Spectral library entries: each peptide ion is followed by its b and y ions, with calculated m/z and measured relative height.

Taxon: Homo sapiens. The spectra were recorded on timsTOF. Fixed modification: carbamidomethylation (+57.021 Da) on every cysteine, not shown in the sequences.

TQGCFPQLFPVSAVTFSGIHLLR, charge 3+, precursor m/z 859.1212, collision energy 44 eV
230.114=89 b_2
287.135=44 b_3
288.203=50 y_2
401.287=97 y_3
471.780=84 y_8++
522.303=95 y_9++
538.346=70 y_4
594.234=78 b_5
607.356=54 y_11++
650.872=22 y_12++
651.430=69 y_5
708.452=40 y_6
748.933=100 y_14++
795.484=70 y_7
819.345=52 b_7
822.467=32 y_15++
932.429=35 b_8
942.552=29 y_8
1043.600=78 y_9
1065.099=45 y_19++
1079.498=45 b_9
1142.668=27 y_10
1173.625=28 y_21++
1213.705=41 y_11
1300.737=8 y_12
1496.858=28 y_14

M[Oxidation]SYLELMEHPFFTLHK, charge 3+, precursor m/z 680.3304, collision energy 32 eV
235.075=26 b_2
397.256=78 y_3
398.138=55 b_3
445.250=100 y_7++
640.265=41 b_5
700.363=61 y_11++
764.884=67 y_12++
821.427=83 y_13++
889.493=92 y_7
902.958=47 y_14++

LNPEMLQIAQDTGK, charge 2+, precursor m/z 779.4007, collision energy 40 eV
305.182=49 y_3
420.209=100 y_4
454.230=25 b_4
548.267=31 y_5
585.270=48 b_5
619.305=81 y_6
698.354=35 b_6
732.389=77 y_7
826.413=52 b_7
860.447=30 y_8
939.497=43 b_8
973.531=50 y_9
1010.534=32 b_9
1104.572=33 y_10
1233.614=49 y_11
1330.667=28 y_12

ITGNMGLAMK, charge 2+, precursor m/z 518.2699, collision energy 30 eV
278.153=15 y_2
349.190=13 y_3
462.274=13 y_4
517.244=2 b_5
519.296=32 y_5
574.265=11 b_6
650.336=50 y_6
764.379=40 y_7
821.401=100 y_8
889.427=4 b_9
922.448=62 y_9

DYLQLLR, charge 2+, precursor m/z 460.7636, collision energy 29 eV
279.098=27 b_2
288.203=40 y_2
392.182=37 b_3
401.287=34 y_3
529.346=90 y_4
642.430=100 y_5
805.493=17 y_6

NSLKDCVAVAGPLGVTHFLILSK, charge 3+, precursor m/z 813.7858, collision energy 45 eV
234.145=62 y_2
347.229=66 y_3
409.197=48 b_7++
429.266=62 y_7++
444.716=100 b_8++
460.313=97 y_4
529.769=41 b_10++
557.835=70 y_10++
558.279=78 b_11++
558.288=78 b_5
573.397=85 y_5
606.806=41 b_12++
614.377=50 y_11++
662.903=52 y_12++
691.414=70 y_13++
718.319=92 b_6
720.465=97 y_6
726.932=73 y_14++
776.466=55 y_15++
817.387=59 b_7
857.524=23 y_7
888.424=94 b_8
958.572=18 y_8
990.522=56 b_19++
1057.641=18 y_9
1063.096=30 y_20++
1114.662=70 y_10
1115.551=23 b_11
1324.799=85 y_12
1381.820=40 y_13